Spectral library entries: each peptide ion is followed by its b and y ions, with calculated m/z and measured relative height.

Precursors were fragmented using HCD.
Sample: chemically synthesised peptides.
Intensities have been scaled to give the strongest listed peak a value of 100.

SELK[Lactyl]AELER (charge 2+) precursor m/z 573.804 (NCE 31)
[175.119, 21] y1
[217.082, 66] b2
[273.648, 1] y4^2
[304.162, 8] y2
[330.166, 8] b3
[409.224, 12] y6^2
[417.246, 13] y3
[465.766, 12] y7^2
[530.282, 5] b4
[530.288, 5] y8^2
[546.288, 19] y4
[601.319, 1] b5
[617.325, 100] y5
[730.362, 3] b6
[817.441, 51] y6
[930.525, 41] y7

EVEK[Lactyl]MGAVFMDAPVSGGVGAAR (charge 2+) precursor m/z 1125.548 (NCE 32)
[175.119, 27] y1
[229.118, 17] b2
[246.156, 11] y2
[317.193, 8] y3
[358.161, 15] b3
[374.215, 31] y4
[471.262, 2] y11^2
[473.283, 6] y5
[558.277, 46] b4
[587.326, 31] y7
[674.358, 49] y8
[689.317, 20] b5
[746.339, 10] b6
[773.426, 5] y9
[781.393, 1] y17^2
[817.376, 56] b7
[870.479, 92] y10
[916.444, 27] b8
[941.516, 73] y11
[1038.492, 4] b21^2
[1056.543, 50] y12
[1063.513, 13] b9
[1187.584, 80] y13
[1194.553, 8] b10
[1334.652, 100] y14
[1380.617, 2] b12
[1433.721, 37] y15
[1504.758, 26] y16
[1561.779, 57] y17
[1576.739, 3] b14
[1692.820, 22] y18

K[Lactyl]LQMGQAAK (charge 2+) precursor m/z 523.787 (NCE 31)
[147.113, 37] y1
[218.150, 18] y2
[289.187, 17] y3
[314.207, 51] b2
[315.668, 3] b5^2
[415.215, 5] b7^2
[417.246, 10] y4
[442.266, 47] b3
[474.267, 45] y5
[573.307, 6] b4
[605.308, 83] y6
[630.328, 5] b5
[733.366, 100] y7
[829.424, 4] b7
[846.450, 34] y8

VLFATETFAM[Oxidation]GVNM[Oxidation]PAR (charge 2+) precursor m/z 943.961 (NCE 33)
[175.119, 75] y1
[213.160, 100] b2
[343.209, 48] y3
[360.228, 43] b3
[604.287, 34] y5
[613.786, 15] y11^2
[760.377, 41] y7
[907.412, 30] y8
[978.450, 53] y9
[1125.518, 24] y10

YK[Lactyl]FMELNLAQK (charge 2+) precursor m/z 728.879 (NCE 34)
[147.113, 38] y1
[275.171, 16] y2
[346.208, 31] y3
[364.187, 97] b2
[459.293, 18] y4
[511.255, 26] b3
[573.336, 32] y5
[686.420, 27] y6
[815.462, 34] y7
[946.503, 69] y8
[1093.571, 100] y9

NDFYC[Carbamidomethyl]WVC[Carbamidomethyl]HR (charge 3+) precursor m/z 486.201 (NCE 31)
[156.593, 5] y2^2
[175.119, 81] y1
[230.077, 48] b2
[236.608, 9] y3^2
[286.142, 20] y4^2
[312.178, 40] y2
[377.146, 6] b3
[379.182, 31] y5^2
[459.197, 94] y6^2
[472.209, 100] y3
[540.729, 56] y7^2
[571.277, 97] y4
[614.263, 17] y8^2
[671.776, 5] y9^2
[757.356, 76] y5
[917.387, 47] y6
[1080.450, 7] y7

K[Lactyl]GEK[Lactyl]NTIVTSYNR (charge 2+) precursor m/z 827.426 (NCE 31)
[175.119, 80] y1
[258.145, 33] b2
[289.162, 21] y2
[387.187, 73] b3
[401.701, 1] b6^2
[452.225, 19] y3
[458.243, 1] b7^2
[539.257, 51] y4
[587.304, 21] b4
[634.336, 2] y10^2
[640.305, 100] y5
[683.348, 3] b11^2
[701.346, 15] b5
[739.373, 96] y6
[740.370, 41] b12^2
[802.394, 13] b6
[852.457, 47] y7
[915.478, 7] b7
[953.505, 39] y8
[1014.547, 5] b8
[1067.548, 54] y9
[1267.664, 36] y10
[1396.707, 8] y11
[1453.728, 16] y12
[1479.733, 1] b12

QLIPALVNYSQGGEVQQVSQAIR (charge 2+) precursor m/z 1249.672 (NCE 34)
[175.119, 36] y1
[242.150, 99] b2
[288.203, 15] y2
[355.234, 76] b3
[359.240, 19] y3
[523.324, 26] b5
[574.331, 61] y5
[673.399, 32] y6
[801.458, 28] y7
[929.516, 40] y8
[1028.585, 28] y9
[1072.558, 17] y20^2
[1157.627, 17] y10
[1185.642, 42] y22^2
[1214.649, 25] y11
[1271.670, 88] y12
[1399.729, 30] y13
[1486.761, 100] y14
[1649.824, 38] y15
[1763.867, 85] y16
[1862.936, 30] y17

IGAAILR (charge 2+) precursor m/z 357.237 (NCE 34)
[171.113, 1] b2
[175.119, 55] y1
[242.150, 19] b3
[272.184, 3] y5^2
[288.203, 11] y2
[313.187, 5] b4
[401.287, 1] y3
[426.271, 1] b5
[472.324, 100] y4
[600.383, 35] y6

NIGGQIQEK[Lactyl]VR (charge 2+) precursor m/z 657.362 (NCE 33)
[175.119, 15] y1
[228.134, 25] b2
[274.187, 4] y2
[285.156, 3] b3
[342.177, 2] b4
[366.206, 1] y5^2
[422.748, 1] y6^2
[470.236, 2] b5
[474.303, 7] y3
[486.777, 1] y7^2
[583.320, 1] b6
[600.341, 1] y10^2
[603.346, 12] y4
[731.405, 27] y5
[844.489, 21] y6
[972.547, 5] y7
[1029.569, 16] y8
[1040.537, 1] b9
[1086.590, 100] y9
[1199.674, 1] y10